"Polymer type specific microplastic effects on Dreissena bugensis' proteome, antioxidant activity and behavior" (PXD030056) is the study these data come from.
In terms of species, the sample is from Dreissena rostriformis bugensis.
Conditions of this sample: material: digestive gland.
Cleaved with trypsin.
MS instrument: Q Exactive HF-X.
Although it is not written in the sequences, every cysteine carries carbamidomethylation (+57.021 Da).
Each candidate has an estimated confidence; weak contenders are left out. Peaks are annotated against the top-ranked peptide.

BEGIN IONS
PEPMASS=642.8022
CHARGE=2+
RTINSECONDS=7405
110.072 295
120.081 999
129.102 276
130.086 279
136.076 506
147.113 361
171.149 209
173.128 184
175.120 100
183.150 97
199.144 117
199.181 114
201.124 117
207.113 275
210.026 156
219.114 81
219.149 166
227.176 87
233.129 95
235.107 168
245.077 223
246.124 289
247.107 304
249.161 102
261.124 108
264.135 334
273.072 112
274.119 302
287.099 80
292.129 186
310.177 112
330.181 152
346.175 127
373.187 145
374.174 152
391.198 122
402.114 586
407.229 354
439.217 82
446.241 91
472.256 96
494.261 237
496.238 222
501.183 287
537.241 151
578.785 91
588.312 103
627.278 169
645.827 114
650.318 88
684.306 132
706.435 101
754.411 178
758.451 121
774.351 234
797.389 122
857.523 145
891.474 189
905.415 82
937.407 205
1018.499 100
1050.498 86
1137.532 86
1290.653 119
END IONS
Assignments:
- immonium F, 120.081
- y1-H2O, 129.102
- y1-NH3, 130.086
- immonium Y, 136.076
- y1, 147.113
- a2, 207.113
- b2, 235.107
- b3-H2O, 330.181
- y3, 439.217
- y4, 496.238
- y5, 627.278
- y6, 774.351
- y7, 937.407
- y8, 1050.498
- y9, 1137.532
Peptide matches: {"FSLYFMGYEK": 0.99}
Elemental formula: C63H85N11O16S
Calculated mass: 1283.5896 Da
Precursor error: +0.2 ppm
Share of listed intensity explained: 34%
Bonds covered: 8 of 9
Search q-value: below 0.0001
Protein match: lactoylglutathione lyase (DPMN_102025, A0A9D4RA83)
Observed mass: 1283.590 Da
Stretches of unproven order: Y8-E9